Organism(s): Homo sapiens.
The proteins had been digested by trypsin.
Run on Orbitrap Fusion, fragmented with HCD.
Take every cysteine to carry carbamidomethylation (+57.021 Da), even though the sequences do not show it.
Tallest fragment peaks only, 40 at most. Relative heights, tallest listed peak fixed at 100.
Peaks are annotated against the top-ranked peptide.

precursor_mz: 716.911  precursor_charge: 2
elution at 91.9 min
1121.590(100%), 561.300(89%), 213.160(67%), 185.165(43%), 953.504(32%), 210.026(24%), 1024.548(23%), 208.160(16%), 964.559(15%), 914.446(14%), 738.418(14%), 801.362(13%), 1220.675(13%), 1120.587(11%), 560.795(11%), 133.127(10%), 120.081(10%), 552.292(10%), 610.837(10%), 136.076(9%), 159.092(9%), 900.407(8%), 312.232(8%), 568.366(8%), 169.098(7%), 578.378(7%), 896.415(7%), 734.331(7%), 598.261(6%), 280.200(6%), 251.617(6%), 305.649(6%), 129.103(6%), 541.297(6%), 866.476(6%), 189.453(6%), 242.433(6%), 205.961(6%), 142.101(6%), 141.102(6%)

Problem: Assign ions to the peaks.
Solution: y(2) +GK[Label:2H(4)] 208.16; y(6) 578.38; y(7) +C 738.42; y(8) +Q 866.48; y(9) +S 953.50; y(10) +A 1024.55; y(11) +P 1121.59; y(11)++ 561.30; y(12) +V 1220.68; y(12)++ 610.84; b(2) +LV 213.16; b(3) +V 312.23; y(1)-H2O 133.13; y(11)-H2O++ 552.29; a(2) 185.17; int(PA-CO) 141.10; int(PA) 169.10

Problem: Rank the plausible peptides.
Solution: LVVPASQCGSLIGK[Label:2H(4)]
Reliability: very strong

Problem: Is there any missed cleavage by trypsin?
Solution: No, none.

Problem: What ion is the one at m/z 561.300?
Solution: The identity of the m/z 561.300 peak is y(11)++: the last 11 residues (PASQCGSLIGK), charge 2+.